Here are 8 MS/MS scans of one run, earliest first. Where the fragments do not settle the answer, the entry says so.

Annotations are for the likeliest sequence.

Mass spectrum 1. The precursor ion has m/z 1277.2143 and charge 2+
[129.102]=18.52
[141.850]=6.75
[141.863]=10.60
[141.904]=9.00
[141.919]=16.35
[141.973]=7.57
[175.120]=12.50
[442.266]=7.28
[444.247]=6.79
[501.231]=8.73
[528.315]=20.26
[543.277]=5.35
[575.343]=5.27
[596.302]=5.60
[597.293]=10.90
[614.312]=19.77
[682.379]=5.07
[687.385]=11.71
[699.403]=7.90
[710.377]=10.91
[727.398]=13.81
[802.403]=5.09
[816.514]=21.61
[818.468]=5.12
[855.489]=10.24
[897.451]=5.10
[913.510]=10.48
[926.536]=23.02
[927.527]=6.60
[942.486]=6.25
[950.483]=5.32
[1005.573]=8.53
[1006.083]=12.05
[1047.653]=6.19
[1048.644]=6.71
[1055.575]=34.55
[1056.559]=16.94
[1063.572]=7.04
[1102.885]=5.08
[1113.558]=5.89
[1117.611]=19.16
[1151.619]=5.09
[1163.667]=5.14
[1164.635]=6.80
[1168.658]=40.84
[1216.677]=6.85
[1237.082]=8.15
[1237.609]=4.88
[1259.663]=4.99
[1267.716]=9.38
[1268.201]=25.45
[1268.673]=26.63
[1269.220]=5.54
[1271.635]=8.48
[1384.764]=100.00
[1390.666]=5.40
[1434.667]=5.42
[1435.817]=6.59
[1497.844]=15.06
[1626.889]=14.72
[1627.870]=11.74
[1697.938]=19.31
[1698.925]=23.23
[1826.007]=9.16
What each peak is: 175.12 (y1), 575.34 (y5), 816.51 (y7), 1117.61 (y10), 1216.68 (y11), 1384.76 (y13), 1497.84 (y14), 1626.89 (y15), 1697.94 (y16), 1826.01 (y17), 913.51 (y17 2+), 1005.57 (y19 2+), 543.28 (b5), 614.31 (b6), 727.40 (b7), 855.49 (b8), 926.54 (b9), 1055.58 (b10), 1168.66 (b11), 1435.82 (b14), 596.30 (b6-H2O), 597.29 (b6-NH3), 710.38 (b7-NH3), 1151.62 (b11-NH3), 699.40 (a7), 1267.72 (prec-H2O 2+), 1268.20 (prec-NH3 2+), 442.27 (LKAE internal), 1006.08 (y19 2+ isotope)
Peptide candidates: {"LLNSDALKAEIPAVGEDIKVMGLR as its M+1 isotope": "secure, 99%"}

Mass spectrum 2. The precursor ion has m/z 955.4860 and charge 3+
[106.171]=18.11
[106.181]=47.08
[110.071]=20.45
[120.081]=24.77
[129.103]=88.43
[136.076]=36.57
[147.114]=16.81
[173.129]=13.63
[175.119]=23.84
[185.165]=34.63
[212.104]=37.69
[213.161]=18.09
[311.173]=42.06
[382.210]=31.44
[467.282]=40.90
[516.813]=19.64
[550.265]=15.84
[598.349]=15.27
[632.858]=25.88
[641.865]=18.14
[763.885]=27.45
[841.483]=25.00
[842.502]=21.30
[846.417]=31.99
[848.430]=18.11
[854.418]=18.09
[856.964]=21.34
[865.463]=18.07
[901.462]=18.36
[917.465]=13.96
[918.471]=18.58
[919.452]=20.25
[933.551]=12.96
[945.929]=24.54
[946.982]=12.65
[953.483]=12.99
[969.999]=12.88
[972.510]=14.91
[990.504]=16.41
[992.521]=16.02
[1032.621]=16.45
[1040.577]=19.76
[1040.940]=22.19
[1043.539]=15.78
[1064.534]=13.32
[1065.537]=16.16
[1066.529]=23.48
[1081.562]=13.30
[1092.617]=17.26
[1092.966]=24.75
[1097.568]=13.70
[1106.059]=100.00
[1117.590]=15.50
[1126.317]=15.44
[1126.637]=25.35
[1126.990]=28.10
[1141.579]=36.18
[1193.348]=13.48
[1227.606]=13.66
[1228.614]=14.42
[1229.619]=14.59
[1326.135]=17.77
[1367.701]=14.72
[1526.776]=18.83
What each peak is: 147.11 (y1), 854.42 (y7), 953.48 (y8), 1106.06 (y20 2+), 1141.58 (y21 2+), 129.10 (y1-H2O), 946.98 (b19-H2O 2+), 120.08 (F immonium)
Peptide candidates: {"DGVPNVAPMGANQFVGDKLVISDNFMK as its M+1 isotope": "uncertain, 60%"}

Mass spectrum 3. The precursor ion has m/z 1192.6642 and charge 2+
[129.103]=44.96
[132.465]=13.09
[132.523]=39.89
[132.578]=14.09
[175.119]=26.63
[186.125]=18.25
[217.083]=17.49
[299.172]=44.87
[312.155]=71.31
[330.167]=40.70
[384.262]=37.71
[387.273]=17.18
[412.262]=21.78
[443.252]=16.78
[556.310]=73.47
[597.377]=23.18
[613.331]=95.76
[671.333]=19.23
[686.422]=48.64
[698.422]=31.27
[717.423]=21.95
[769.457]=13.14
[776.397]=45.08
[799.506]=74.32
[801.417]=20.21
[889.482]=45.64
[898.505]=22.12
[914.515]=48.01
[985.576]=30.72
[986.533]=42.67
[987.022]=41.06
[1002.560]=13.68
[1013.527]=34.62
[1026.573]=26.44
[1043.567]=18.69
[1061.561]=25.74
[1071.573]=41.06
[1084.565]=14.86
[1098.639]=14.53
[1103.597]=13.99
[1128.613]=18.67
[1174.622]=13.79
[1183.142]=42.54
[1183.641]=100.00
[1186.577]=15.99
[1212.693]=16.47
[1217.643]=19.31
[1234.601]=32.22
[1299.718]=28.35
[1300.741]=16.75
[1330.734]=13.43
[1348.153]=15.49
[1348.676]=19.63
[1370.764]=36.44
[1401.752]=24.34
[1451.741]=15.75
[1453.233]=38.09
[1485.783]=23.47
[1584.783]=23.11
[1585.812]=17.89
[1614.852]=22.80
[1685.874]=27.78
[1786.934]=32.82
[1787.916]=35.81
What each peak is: 175.12 (y1), 387.27 (y3), 686.42 (y6), 799.51 (y7), 914.52 (y8), 985.58 (y9), 1098.64 (y10), 1212.69 (y11), 1299.72 (y12), 1370.76 (y13), 1485.78 (y14), 1614.85 (y15), 1685.87 (y16), 1786.93 (y17), 986.53 (y19 2+), 1071.57 (y21 2+), 299.17 (b4), 412.26 (b5), 597.38 (b7), 698.42 (b8), 769.46 (b9), 898.51 (b10), 1013.53 (b11), 1084.57 (b12), 1584.78 (b17), 1451.74 (b16-H2O), 384.26 (a5), 1183.14 (prec-H2O 2+), 1183.64 (prec-NH3 2+), 186.13 (GK internal)
Peptide candidates: {"AGIGIGKTAEDASNLADIGLEVIR as its M+1 isotope": "probable, 90%"}

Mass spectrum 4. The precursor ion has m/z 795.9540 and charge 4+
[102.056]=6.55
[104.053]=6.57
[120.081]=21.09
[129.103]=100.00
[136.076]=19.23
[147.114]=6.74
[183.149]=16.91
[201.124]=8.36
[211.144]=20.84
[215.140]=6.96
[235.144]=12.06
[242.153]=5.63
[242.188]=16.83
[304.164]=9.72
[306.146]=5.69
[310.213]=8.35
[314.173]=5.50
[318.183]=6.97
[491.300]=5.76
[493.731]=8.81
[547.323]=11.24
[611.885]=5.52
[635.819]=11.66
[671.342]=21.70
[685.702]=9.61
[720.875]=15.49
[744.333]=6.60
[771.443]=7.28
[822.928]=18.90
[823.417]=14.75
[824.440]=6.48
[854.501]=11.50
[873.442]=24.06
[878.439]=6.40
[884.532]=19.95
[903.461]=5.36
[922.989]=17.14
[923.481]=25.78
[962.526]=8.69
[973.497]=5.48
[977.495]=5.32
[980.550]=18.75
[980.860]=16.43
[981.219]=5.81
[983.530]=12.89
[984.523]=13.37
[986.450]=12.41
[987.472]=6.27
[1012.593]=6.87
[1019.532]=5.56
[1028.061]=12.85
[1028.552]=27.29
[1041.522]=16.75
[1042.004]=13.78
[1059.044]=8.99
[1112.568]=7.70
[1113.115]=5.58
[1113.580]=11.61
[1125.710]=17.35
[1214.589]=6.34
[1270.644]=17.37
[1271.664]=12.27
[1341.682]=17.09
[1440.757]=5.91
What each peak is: 547.32 (y5), 983.53 (y9), 1112.57 (y10), 1270.64 (y12), 635.82 (y12 2+), 1341.68 (y13), 671.34 (y13 2+), 1440.76 (y14), 720.88 (y14 2+), 822.93 (y16 2+), 873.44 (y17 2+), 922.99 (y18 2+), 1028.06 (y20 2+), 685.70 (y20 3+), 242.19 (b2), 1125.71 (b10), 611.89 (b11 2+), 1019.53 (y20-NH3 2+), 304.16 (GFV internal), 306.15 (TGF internal), 310.21 (PIV internal), 318.18 (GFI internal), 102.06 (E immonium), 120.08 (F immonium), 1113.58 (y10 isotope)
Peptide candidates: {"IKPLLKDGFIPIVTGFVAGTEEGHITTLGR as its M+1 isotope": "probable, 90%"}

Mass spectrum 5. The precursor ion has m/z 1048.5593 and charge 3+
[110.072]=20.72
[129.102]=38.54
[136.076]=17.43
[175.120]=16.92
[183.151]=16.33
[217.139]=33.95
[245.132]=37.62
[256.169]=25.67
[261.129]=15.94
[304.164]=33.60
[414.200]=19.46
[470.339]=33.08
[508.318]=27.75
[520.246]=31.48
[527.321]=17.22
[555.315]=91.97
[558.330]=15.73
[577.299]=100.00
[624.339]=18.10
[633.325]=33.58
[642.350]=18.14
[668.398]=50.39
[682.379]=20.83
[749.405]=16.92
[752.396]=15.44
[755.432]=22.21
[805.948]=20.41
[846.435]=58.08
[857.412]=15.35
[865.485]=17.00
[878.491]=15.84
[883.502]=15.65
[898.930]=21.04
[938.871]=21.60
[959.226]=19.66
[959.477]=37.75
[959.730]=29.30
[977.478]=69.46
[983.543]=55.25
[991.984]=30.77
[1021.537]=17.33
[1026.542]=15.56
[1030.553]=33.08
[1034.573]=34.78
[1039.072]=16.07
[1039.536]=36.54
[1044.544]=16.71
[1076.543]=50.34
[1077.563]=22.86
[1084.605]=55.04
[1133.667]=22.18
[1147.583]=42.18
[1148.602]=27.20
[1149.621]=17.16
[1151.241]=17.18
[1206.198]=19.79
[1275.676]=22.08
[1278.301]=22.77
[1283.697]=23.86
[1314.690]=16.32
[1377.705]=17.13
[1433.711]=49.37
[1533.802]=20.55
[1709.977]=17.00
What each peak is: 175.12 (y1), 304.16 (y2), 520.25 (y4), 633.33 (y5), 846.44 (y7), 977.48 (y8), 1076.54 (y9), 1147.58 (y10), 1433.71 (y13), 1283.70 (y24 2+), 577.30 (b5), 1084.61 (b10), 749.41 (b14 2+), 805.95 (b15 2+), 1709.98 (b16), 959.48 (y8-H2O), 414.20 (PTSQ internal), 508.32 (PPLVT internal), 136.08 (Y immonium)
Peptide candidates: {"KDLGYPPLVTPTSQIVGTQAVMNVLTDER as its M+1 isotope": "secure, 99%"}

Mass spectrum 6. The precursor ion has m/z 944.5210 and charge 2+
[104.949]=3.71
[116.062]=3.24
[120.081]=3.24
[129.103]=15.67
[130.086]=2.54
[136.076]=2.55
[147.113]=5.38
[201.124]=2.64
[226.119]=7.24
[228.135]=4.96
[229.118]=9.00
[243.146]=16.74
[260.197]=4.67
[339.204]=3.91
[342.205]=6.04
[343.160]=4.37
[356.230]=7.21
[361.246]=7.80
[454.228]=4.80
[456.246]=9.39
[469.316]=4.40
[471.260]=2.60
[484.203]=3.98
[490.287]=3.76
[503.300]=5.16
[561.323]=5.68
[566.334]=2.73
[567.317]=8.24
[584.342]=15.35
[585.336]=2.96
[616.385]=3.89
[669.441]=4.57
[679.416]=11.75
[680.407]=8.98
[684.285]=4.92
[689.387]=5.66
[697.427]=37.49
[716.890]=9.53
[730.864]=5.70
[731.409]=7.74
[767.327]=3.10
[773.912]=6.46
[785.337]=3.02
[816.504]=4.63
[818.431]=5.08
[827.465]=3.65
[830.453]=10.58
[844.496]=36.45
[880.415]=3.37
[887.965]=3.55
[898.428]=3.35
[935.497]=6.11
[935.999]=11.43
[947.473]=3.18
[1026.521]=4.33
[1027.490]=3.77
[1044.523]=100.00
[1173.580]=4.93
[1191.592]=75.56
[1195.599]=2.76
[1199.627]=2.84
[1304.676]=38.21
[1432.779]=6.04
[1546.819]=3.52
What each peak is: 147.11 (y1), 260.20 (y2), 361.25 (y3), 490.29 (y4), 561.32 (y5), 689.39 (y6), 818.43 (y7), 947.47 (y8), 1044.52 (y9), 1191.59 (y10), 1304.68 (y11), 1432.78 (y12), 716.89 (y12 2+), 1546.82 (y13), 773.91 (y13 2+), 830.45 (y14 2+), 887.97 (y15 2+), 229.12 (b2), 342.21 (b3), 456.25 (b4), 584.34 (b5), 697.43 (b6), 844.50 (b7), 1199.63 (b10), 129.10 (y1-H2O), 130.09 (y1-NH3), 1026.52 (y9-H2O), 1027.49 (y9-NH3), 1173.58 (y10-H2O), 566.33 (b5-H2O), 567.32 (b5-NH3), 679.42 (b6-H2O), 827.47 (b7-NH3), 201.12 (a2), 816.50 (a7), 935.50 (prec-H2O 2+), 936.00 (prec-NH3 2+), 228.14 (IN internal), 243.15 (NK internal), 343.16 (DIN internal), 356.23 (INK internal), 469.32 (INKL internal), 471.26 (DINK internal), 484.20 (PEEQ internal), 503.30 (NKLF internal), 684.29 (PEEQAE internal), 120.08 (F immonium)
Peptide candidates: {"IDINKLFPEEQAETLK": "uncertain, 45%", "IDINKLFPEEQAETIK": "uncertain, 45%"}

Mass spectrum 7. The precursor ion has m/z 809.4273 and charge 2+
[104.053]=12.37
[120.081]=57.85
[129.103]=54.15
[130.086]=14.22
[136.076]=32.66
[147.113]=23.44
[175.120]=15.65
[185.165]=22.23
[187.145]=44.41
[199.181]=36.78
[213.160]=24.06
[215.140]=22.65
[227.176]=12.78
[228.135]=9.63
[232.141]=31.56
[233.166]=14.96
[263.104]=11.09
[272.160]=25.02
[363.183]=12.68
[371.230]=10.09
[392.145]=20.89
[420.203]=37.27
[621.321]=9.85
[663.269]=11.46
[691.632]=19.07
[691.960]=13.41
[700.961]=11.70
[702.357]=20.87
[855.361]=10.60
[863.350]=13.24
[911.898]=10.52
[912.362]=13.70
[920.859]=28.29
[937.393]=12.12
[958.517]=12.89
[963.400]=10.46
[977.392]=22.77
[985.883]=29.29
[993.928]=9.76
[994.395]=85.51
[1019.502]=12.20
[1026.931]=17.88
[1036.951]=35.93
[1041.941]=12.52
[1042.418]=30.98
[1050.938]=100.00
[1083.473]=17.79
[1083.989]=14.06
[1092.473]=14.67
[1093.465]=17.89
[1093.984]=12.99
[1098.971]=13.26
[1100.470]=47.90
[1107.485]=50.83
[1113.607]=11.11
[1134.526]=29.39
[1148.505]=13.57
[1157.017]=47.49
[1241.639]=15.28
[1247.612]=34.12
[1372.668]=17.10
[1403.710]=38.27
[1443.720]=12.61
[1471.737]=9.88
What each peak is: 147.11 (y1), 1134.53 (y9), 1247.61 (y10), 1403.71 (y12), 702.36 (y12 2+), 215.14 (b2), 272.16 (b3), 371.23 (b4), 621.32 (b6), 1241.64 (b11), 1372.67 (b12), 1471.74 (b13), 129.10 (y1-H2O), 130.09 (y1-NH3), 187.15 (a2), 104.05 (M immonium), 136.08 (Y immonium)
Peptide candidates: {"TLGVIDTWYLGMVK, carrying a sodium ion in place of a proton (+21.982 Da) at an undetermined site": "probable, 90%"}

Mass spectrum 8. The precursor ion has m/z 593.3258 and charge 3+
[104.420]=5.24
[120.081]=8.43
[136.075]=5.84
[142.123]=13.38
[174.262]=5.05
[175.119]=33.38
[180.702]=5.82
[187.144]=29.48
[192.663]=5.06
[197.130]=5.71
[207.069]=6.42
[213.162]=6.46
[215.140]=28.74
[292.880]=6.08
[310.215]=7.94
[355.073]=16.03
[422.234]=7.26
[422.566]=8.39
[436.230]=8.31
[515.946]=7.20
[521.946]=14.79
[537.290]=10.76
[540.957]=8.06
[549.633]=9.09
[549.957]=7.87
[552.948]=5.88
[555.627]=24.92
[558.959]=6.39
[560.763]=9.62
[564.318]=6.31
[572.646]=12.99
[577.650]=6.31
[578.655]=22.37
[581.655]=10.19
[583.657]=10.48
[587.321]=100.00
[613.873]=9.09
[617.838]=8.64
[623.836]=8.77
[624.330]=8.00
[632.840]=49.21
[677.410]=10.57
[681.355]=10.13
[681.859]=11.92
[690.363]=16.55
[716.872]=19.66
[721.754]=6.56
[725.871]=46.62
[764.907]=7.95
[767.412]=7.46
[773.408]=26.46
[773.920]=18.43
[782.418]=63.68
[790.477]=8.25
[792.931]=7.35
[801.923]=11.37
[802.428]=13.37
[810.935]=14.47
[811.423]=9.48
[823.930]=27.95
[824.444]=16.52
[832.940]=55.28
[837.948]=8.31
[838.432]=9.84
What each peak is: 175.12 (y1), 564.32 (y4), 677.41 (y5), 790.48 (y6), 613.87 (y10 2+), 690.36 (y11 2+), 725.87 (y12 2+), 782.42 (y13 2+), 521.95 (y13 3+), 832.94 (y14 2+), 555.63 (y14 3+), 215.14 (b2), 681.36 (b12 2+), 802.43 (b14 2+), 716.87 (y12-H2O 2+), 773.41 (y13-H2O 2+), 823.93 (y14-H2O 2+), 197.13 (b2-H2O), 310.22 (b3-H2O), 187.14 (a2), 587.32 (prec-H2O 3+), 213.16 (LV internal), 120.08 (F immonium), 681.86 (b12 2+ isotope)
Peptide candidates: {"LTIADHLVSLLFIER and a calcium ion in place of two protons (+37.947 Da), position not fixed by the fragments": "probable, 90%"}

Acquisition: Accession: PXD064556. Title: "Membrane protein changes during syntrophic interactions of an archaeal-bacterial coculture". The study's record names Nitratidesulfovibrio vulgaris str. Hildenborough and Methanococcus maripaludis S2. Recorded for this sample: treatment: monoculture; material: whole cells; medium: CCMA medium, anaerobic, 37 °C; time: stationary phase. Proteins were cut into peptides with trypsin. How were the spectra acquired? On Orbitrap Exploris 480, using HCD.